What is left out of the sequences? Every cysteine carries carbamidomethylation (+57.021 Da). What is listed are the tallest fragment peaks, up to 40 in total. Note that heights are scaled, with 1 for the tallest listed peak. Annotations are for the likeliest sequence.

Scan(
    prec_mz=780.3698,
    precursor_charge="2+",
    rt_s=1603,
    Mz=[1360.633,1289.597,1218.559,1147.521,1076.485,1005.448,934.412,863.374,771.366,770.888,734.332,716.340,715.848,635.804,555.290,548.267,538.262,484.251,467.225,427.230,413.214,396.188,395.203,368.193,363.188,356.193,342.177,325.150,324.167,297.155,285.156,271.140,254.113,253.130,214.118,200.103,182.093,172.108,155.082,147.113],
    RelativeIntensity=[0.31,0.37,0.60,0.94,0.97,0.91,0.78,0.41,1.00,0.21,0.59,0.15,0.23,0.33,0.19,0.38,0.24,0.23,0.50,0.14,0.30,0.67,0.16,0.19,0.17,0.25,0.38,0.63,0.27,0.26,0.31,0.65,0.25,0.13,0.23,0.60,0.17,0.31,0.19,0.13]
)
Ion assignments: {"p-18^2+": 771.366, "y12": 1076.485, "y13": 1147.521, "y11": 1005.448, "y10": 934.412, "b5-17": 396.188, "b3": 271.140, "b4-17": 325.150, "b2": 200.103, "y14": 1218.559, "y8": 734.332, "b6-17": 467.225, "y9": 863.374, "b4": 342.177, "y6": 548.267, "y15": 1289.597, "y16": 1360.633, "internal-AAAA": 285.156, "a2": 172.108, "b5": 413.214, "b4-18": 324.167, "b3-17": 254.113, "b7-17": 538.262, "internal-AAA": 214.118, "b6": 484.251, "b7": 555.290, "y3": 363.188, "b2-18": 182.093, "b5-18": 395.203, "y17^2+": 716.340, "y1": 147.113, "b3-18": 253.130}
Possible sequences:
- QAAAAAAAAEGEGGASEK 0.99
Formula: C62H102N20O27; Calculated monoisotopic mass: 1558.7223 Da; Share of listed intensity explained: 89%; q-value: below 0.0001; Protein: Large ribosomal subunit protein uL29m (Esi_0227_0053, D7FS51); Location: 195-212; Species: Ectocarpus siliculosus; Neutral mass: 1558.725 Da; Order not fixed by the main ion series: G11-E12, G13-A15, S16-E17

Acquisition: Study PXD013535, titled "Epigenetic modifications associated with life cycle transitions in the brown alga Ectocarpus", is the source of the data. The sample was prepared from Ectocarpus siliculosus. Conditions of this sample: strain: Ec32; material: histones from isolated nuclei; extract: acid-extracted histones, SDS-PAGE gel band, protease digest. The digestion used trypsin. Fragment spectra were generated by HCD and measured on Q Exactive HF-X.